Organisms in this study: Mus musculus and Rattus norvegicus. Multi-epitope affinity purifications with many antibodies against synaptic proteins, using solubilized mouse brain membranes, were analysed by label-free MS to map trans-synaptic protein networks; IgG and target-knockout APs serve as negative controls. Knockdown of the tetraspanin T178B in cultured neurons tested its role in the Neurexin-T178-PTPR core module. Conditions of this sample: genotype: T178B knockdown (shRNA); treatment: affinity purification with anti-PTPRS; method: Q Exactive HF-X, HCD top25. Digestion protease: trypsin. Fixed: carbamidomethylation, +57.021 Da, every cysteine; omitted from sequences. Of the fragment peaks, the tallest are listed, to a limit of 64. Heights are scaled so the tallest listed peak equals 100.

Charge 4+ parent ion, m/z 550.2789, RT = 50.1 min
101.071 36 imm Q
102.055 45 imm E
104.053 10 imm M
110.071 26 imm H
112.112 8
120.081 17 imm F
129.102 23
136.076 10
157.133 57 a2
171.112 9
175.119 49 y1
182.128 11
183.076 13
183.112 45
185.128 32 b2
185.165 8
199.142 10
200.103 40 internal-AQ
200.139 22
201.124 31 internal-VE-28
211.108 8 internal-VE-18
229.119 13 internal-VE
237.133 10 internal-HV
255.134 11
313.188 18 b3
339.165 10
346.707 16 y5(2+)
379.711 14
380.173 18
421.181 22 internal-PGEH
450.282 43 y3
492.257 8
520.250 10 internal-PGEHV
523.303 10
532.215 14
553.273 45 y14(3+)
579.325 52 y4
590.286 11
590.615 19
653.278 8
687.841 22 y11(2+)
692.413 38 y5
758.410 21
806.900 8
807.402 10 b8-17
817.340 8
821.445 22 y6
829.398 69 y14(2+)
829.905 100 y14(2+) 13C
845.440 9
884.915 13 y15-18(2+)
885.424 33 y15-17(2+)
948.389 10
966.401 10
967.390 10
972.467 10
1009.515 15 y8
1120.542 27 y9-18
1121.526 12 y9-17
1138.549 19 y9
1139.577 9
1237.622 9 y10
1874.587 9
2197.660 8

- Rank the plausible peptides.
  LAQVEPGEHVT[Formyl]GMELEFKR 90%

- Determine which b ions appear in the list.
  b2 and b3.